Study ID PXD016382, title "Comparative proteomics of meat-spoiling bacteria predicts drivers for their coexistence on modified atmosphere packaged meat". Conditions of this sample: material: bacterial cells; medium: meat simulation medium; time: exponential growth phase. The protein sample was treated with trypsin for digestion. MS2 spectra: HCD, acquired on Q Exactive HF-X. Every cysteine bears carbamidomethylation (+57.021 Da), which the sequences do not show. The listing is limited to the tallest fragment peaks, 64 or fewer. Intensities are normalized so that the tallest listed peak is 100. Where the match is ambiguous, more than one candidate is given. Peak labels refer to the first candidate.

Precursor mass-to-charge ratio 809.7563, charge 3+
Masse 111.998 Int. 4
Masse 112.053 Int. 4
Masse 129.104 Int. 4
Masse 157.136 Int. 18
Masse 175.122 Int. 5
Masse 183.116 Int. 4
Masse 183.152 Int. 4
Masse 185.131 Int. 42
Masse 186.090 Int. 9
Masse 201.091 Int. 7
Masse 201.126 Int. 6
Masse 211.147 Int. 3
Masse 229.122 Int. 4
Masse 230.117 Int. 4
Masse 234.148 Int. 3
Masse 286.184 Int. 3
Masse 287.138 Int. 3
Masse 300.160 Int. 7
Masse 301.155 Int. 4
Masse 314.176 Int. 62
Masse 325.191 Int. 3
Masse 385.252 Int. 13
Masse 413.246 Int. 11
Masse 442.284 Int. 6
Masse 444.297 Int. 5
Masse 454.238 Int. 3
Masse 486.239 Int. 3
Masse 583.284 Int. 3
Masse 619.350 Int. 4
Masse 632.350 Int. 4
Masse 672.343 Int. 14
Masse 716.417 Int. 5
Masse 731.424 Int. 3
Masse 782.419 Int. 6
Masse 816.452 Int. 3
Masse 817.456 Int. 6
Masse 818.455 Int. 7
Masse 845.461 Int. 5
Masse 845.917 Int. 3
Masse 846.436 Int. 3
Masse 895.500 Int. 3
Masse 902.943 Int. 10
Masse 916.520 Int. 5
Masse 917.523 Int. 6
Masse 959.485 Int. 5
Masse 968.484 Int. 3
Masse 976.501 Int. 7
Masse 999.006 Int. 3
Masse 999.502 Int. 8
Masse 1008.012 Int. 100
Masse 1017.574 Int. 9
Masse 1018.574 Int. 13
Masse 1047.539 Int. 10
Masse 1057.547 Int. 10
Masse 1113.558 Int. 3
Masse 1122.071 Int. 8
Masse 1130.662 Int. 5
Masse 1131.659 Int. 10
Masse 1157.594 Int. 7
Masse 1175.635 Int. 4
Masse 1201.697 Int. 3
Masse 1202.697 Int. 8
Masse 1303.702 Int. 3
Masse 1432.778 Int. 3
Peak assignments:
a2: 157.136
y1: 175.122
PL-CO internal: 183.152
b2: 185.131
AE internal: 201.091
EV-CO internal: 201.126
PL internal: 211.147
EV internal: 229.122
a3: 286.184
AEV internal: 300.160
b3: 314.176
PLN internal: 325.191
a4: 385.252
b4: 413.246
y4: 444.297
PLNE internal: 454.238
PLNEE internal: 583.284
y7: 716.417
y8: 845.461
y15^2: 845.917
y16^2: 902.943
y17^2: 959.485
y9: 976.501
y18-H2O^2: 999.006
y18-NH3^2: 999.502
y18^2: 1008.012
y10: 1047.539
y19^2: 1057.547
y20-NH3^2: 1113.558
y20^2: 1122.071
y21^2: 1157.594
y11: 1175.635
y12: 1303.702
Putative peptide: IAEVPLNEEEQKAMENSAGVLR
Confidence: 0.99
Alternative assignments: none found
Mods: none
Calculated mass: 2426.2111 Da
Explained intensity: 70%
Bonds covered: 15 of 21
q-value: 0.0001
Protein's organism: Brochothrix thermosphacta
Order not shown by the fragments: N16-A18, G19-L21
Another precursor seems to contribute: KFDAAVVANADNTSELYSQAVSK, charge 3, m/z 810.08; its peaks: y2 234.148, y6 619.350, b6 632.350, b7 731.424, y7 782.419, y8 895.500